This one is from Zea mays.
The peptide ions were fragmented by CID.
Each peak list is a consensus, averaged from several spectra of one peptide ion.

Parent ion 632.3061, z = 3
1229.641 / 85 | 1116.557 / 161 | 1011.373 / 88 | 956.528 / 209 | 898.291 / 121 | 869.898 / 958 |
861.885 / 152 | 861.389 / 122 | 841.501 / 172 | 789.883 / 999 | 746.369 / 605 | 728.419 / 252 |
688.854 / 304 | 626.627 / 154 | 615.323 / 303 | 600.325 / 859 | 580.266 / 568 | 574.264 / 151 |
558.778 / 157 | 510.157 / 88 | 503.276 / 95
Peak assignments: 503.276 is y5, 510.157 is int. C(cam)SN(deam)F, 558.778 is y10²⁺, 580.266 is y15³⁺, 600.325 is y6, 615.323 is y11²⁺, 626.627 is precursor-NH3³⁺, 688.854 is y12²⁺, 728.419 is y7, 746.369 is y13²⁺, 789.883 is y14²⁺, 841.501 is y8, 861.389 is y15-NH3²⁺, 861.885 is y15-NH3²⁺ iso1, 869.898 is y15²⁺, 956.528 is y9, 1116.557 is y10, 1229.641 is y11
First choice: GVC(cam)SN(deam)FLC(cam)DLKPGAEVK
Confidence: near certain
Mods: carbamidomethylation on C3, deamidation on N5 and carbamidomethylation on C8
Formula: C81H131N21O27S2
Matched intensity: 95%
Bonds covered: 11 of 16